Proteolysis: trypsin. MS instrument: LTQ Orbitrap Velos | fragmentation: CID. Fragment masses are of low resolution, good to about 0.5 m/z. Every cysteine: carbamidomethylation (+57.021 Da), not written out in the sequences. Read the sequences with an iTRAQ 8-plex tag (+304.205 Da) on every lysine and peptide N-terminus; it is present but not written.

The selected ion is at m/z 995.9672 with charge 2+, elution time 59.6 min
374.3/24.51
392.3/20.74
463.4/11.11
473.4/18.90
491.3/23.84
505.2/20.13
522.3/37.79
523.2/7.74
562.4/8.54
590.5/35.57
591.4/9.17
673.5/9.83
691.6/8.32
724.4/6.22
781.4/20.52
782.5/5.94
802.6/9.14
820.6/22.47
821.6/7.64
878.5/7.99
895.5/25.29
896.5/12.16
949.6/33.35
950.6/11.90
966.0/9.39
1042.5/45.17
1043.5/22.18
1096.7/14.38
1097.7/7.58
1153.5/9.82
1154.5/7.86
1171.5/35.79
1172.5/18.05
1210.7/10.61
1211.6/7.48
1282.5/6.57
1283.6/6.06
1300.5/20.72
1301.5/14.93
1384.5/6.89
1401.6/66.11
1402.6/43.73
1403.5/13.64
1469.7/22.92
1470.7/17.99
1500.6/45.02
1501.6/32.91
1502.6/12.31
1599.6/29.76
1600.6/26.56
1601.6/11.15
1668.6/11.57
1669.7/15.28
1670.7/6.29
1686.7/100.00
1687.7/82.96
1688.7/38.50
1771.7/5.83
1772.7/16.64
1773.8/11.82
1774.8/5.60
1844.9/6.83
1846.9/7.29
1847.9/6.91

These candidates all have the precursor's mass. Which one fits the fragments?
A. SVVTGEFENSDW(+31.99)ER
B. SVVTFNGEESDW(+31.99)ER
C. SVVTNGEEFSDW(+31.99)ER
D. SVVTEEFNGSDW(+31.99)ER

Answer: D, SVVTEEFNGSDW(+31.99)ER. b and y ions matched in the spectrum: 13 for A, 13 for B, 12 for C and 20 for D.

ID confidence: highly likely
Peak labels: 392.3 (b1), 463.4 (a2), 473.4 (b2-H2O), 491.3 (b2), 505.2 (y3-NH3), 522.3 (y3), 523.2 (y3 isotope), 562.4 (a3), 590.5 (b3), 591.4 (b3 isotope), 673.5 (b4-H2O), 691.6 (b4), 724.4 (y5), 781.4 (y6), 782.5 (y6 isotope), 802.6 (b5-H2O), 820.6 (b5), 821.6 (b5 isotope), 878.5 (y7-NH3), 895.5 (y7), 896.5 (y7 isotope), 949.6 (b6), 950.6 (b6 isotope), 1042.5 (y8), 1043.5 (y8 isotope), 1096.7 (b7), 1097.7 (b7 isotope), 1153.5 (y9-H2O), 1171.5 (y9), 1172.5 (y9 isotope), 1210.7 (b8), 1211.6 (b8 isotope), 1282.5 (y10-H2O), 1300.5 (y10), 1301.5 (y10 isotope), 1384.5 (y11-NH3), 1401.6 (y11), 1402.6 (y11 isotope), 1469.7 (b11), 1470.7 (b11 isotope), 1500.6 (y12), 1501.6 (y12 isotope), 1599.6 (y13), 1600.6 (y13 isotope)